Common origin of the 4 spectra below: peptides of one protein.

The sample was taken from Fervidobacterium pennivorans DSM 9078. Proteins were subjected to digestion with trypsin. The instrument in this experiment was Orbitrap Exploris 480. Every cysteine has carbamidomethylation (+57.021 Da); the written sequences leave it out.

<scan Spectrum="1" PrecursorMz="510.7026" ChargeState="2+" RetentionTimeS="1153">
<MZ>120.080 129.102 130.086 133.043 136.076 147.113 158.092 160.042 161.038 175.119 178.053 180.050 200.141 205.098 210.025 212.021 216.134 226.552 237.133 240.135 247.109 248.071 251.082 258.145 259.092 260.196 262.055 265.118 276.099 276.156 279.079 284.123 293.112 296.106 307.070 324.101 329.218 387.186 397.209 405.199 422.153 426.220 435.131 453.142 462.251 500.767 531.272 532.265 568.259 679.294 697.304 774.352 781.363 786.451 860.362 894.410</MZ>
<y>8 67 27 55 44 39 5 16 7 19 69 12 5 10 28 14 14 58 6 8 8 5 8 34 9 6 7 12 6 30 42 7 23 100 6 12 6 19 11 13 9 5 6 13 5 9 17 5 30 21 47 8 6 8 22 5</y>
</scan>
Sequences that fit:
1) CYEYEEK, 0.99
Fragment assignments: {"y1-H2O": 129.102, "y1-NH3": 130.086, "a1": 133.043, "imm(Y)": 136.076, "y1": 147.113, "y2-H2O": 258.145, "int EE": 259.092, "int YE-CO": 265.118, "y2": 276.156, "int YE": 293.112, "a2": 296.106, "b2": 324.101, "y3-H2O": 387.186, "y3": 405.199, "int EYE": 422.153, "b3-H2O": 435.131, "b3": 453.142, "y4": 568.259, "y5-H2O": 679.294, "y5": 697.304, "y6": 860.362}

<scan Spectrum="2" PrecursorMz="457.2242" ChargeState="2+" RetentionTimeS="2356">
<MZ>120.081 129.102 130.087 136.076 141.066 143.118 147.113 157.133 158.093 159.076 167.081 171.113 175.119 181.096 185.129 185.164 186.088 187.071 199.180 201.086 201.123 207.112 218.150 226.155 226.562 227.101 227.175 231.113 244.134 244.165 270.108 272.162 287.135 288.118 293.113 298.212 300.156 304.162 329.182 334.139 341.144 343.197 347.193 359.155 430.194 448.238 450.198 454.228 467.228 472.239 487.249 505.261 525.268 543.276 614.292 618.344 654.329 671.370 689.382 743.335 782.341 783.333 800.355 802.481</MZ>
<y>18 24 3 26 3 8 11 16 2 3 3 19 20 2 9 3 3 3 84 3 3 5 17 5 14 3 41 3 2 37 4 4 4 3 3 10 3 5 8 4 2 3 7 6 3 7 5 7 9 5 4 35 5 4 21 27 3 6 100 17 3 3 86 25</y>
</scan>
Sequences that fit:
1) IGEFYER, 0.99
Fragment assignments: {"imm(F)": 120.081, "imm(Y)": 136.076, "a2": 143.118, "y1-NH3": 158.093, "b2": 171.113, "y1": 175.119, "a3": 272.162, "y2-NH3": 287.135, "b3": 300.156, "y2": 304.162, "int GEF": 334.139, "y3-NH3": 450.198, "y3": 467.228, "y4": 614.292, "y5": 743.335, "y6-H2O": 782.341, "y6-NH3": 783.333, "y6": 800.355}

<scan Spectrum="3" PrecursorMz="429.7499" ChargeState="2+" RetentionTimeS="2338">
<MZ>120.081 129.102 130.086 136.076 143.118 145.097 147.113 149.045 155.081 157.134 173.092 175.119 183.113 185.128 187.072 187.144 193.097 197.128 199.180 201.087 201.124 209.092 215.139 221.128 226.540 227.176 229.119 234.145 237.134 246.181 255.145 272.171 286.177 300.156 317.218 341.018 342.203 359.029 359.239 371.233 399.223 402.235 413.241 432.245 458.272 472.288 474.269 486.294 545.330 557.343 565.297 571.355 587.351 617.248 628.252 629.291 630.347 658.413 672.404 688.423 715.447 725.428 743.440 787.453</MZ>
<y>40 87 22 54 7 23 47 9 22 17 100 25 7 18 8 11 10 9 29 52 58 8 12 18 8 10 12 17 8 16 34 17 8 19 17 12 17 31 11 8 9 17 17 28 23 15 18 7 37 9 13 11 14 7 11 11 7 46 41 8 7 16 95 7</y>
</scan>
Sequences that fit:
1) AEIIDAVK, 0.99
Fragment assignments: {"y1-H2O": 129.102, "y1-NH3": 130.086, "y1": 147.113, "a2": 173.092, "b2": 201.087, "y2": 246.181, "a3": 286.177, "int IDA": 300.156, "y3": 317.218, "int IID": 342.203, "int IDAV": 399.223, "int IIDA": 413.241, "y4": 432.245, "y5": 545.330, "y6": 658.413, "y7": 787.453}
Probable second peptide in the scan: NKTILKLDLAR (3+), giving y1 175.119, y3 359.239, y4 474.269, y5 587.351, y6 715.447

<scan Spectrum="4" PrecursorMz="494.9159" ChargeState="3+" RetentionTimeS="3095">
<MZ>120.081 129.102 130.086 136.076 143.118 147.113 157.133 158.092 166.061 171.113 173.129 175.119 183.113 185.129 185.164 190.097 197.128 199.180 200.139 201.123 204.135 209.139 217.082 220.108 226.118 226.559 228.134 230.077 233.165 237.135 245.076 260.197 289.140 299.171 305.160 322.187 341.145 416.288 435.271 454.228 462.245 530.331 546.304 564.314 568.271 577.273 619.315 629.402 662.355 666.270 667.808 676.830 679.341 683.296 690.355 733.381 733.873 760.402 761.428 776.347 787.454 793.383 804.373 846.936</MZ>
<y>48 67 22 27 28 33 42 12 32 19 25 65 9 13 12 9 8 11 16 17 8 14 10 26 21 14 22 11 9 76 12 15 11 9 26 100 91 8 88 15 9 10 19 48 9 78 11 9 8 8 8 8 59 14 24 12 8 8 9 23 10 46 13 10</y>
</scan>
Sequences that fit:
1) VHPQDLNDEIFR, 0.99
Fragment assignments: {"imm(F)": 120.081, "y1-NH3": 158.092, "y1": 175.119, "int LN-CO": 200.139, "a2": 209.139, "int DE-CO": 217.082, "int PQ": 226.118, "int LN": 228.134, "int ND": 230.077, "b2": 237.135, "int DE": 245.076, "b5++": 289.140, "y2-NH3": 305.160, "y2": 322.187, "int PQD": 341.145, "y3": 435.271, "int PQDL": 454.228, "b4": 462.245, "y4-H2O": 546.304, "y4": 564.314, "int PQDLN": 568.271, "b5": 577.273, "y5": 679.341, "int PQDLND": 683.296, "b6": 690.355, "y6": 793.383}

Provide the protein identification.
Isoprenyl transferase (Ferpe_0069, H9U9N8).

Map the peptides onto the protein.
IGEFYER (83-89), CYEYEEK (114-120), AEIIDAVK (139-146), VHPQDLNDEIFR (153-164).

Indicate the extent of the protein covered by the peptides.
Sequence coverage: 34/234 residues, 15%.